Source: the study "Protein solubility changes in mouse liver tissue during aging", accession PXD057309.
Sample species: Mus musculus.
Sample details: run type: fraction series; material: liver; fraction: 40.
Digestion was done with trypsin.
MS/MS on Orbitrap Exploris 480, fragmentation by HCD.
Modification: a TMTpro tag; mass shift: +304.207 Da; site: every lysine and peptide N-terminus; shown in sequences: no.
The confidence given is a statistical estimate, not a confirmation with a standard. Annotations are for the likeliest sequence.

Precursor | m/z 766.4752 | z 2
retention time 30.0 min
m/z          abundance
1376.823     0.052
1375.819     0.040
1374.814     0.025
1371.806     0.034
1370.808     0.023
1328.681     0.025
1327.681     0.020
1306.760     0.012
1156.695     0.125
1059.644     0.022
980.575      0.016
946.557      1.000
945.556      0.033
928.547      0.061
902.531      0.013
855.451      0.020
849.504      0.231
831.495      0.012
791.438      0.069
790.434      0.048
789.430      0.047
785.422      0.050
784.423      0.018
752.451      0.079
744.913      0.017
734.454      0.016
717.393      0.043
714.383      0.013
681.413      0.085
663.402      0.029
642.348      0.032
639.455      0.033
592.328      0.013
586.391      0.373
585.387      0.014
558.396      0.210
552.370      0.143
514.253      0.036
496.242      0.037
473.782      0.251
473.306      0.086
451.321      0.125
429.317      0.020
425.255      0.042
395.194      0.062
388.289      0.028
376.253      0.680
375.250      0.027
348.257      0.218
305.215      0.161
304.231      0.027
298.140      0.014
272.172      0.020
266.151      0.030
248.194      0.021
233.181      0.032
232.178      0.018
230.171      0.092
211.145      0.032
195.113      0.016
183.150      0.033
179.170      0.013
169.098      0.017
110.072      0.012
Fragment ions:
ion	m/z
y1 +K	451.321
y2 +T	552.370
y3 +E	681.413
y4 +A	752.451
y5 +P	849.504
y5 2+	425.255
y6 +P	946.557
y6 2+	473.782
y7 +L	1059.644
y8 +P	1156.695
b1 +A	376.253
b2 +P	473.306
b3 +L	586.391
b7	980.575
y3-H2O	663.402
y5-H2O	831.495
y6-H2O	928.547
a1	348.257
a3	558.396
int PA	169.098
int PL-CO	183.150
int PP	195.113
int PL	211.145
int PPA	266.151
int PAE	298.140
int PPAE	395.194
int PPAET	496.242
tag ion	305.215
Proposed peptide: APLPPAETK (high, 99%)
Modified residues: only the fixed ones | Precursor mass error: +6.0 ppm | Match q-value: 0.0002 | Taxon: Mus musculus